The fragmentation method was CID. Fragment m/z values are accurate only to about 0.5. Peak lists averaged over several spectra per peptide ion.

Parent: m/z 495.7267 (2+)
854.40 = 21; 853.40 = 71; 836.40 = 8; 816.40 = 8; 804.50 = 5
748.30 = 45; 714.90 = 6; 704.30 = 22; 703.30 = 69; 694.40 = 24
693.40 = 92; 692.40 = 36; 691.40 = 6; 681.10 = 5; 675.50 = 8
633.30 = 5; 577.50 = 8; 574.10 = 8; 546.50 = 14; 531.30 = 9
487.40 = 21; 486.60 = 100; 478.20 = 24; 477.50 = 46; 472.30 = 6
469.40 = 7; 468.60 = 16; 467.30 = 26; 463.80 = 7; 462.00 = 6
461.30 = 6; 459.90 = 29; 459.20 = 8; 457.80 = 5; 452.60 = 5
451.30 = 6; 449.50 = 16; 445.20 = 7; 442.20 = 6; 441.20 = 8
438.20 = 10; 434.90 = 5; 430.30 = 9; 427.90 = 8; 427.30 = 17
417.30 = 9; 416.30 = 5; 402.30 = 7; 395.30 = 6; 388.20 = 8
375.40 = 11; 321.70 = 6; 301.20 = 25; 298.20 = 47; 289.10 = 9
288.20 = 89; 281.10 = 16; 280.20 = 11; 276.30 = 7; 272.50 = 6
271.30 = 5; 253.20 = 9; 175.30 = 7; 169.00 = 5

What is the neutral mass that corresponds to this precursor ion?
989.439 Da, from (m/z − 1.00728) × 2.

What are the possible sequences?
HC[Carbamidomethyl]FEEIR 99%

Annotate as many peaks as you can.
  175.30 y1+
  271.30 y2-NH3+
  280.20 b2-H2O+
  288.20 y2+
  298.20 b2+
  417.30 y3+
  427.30 y6++ or b3-H2O+
  445.20 b3+
  486.60 parent-H2O++
  574.10 b4+
  693.40 y5+
  694.40 y5+ iso1
  703.30 b5+
  704.30 b5+ iso1
  816.40 b6+
  836.40 y6-NH3+
  853.40 y6+
  854.40 y6+ iso1

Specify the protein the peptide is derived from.
Alpha-1,3/1,6-mannosyltransferase alg2 (alg2, Q96WW6), residues 60 to 66.

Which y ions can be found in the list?
y1, y2, y3, y5 and y6.

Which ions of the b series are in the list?
b2, b3, b4, b5 and b6.

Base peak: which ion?
m/z 486.60 corresponds to parent-H2O++, i.e. the whole peptide after loss of water.